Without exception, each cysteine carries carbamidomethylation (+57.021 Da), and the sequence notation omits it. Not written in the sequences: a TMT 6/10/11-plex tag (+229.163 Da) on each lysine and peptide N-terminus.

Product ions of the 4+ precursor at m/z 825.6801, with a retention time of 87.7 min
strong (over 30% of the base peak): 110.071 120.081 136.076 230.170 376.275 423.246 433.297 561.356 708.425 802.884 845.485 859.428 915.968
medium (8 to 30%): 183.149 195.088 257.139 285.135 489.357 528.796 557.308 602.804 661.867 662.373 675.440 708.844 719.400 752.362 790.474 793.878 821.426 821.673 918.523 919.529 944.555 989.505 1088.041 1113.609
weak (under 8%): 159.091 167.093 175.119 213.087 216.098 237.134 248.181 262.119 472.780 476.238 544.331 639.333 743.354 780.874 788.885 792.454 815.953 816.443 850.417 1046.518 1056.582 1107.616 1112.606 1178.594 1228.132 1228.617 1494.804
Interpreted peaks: y1 = 376.275, y2 = 433.297, y3 = 561.356, y4 = 708.425, y5 = 845.485, y5^2+ = 423.246, y6 = 944.555, y6^2+ = 472.780, y7 = 1107.616, b2 = 476.238, b9^2+ = 602.804, b11^2+ = 708.844, b12^2+ = 752.362, b13^2+ = 802.884, b14^2+ = 859.428, b15^2+ = 915.968, b16^2+ = 989.505, b17^2+ = 1046.518, y3-NH3 = 544.331, b12-H2O^2+ = 743.354, b13-H2O^2+ = 793.878, b14-H2O^2+ = 850.417, b18-H2O^2+ = 1088.041, precursor-NH3^4+ = 821.426, PD internal = 213.087, NT internal = 216.098, VH internal = 237.134, HF-CO internal = 257.139, FN internal = 262.119, HF internal = 285.135, imm(H) = 110.071, imm(F) = 120.081, imm(Y) = 136.076, intact tag = 230.170, precursor-NH3^4+ M+1 = 821.673
Peptide: MDRPMSGISPDSTLLFNTYVHFQGK (very high)
PTMs: only the fixed ones
Elemental formula: C142[13C]8H233N35[15N]2O42S2
Theoretical neutral mass: 3298.6884 Da
Cleavages seen: 16 of 24

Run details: The sample was sourced from Canis lupus. Recorded for this sample: material: serum. The enzyme used for digestion was trypsin. Acquired on Q Exactive.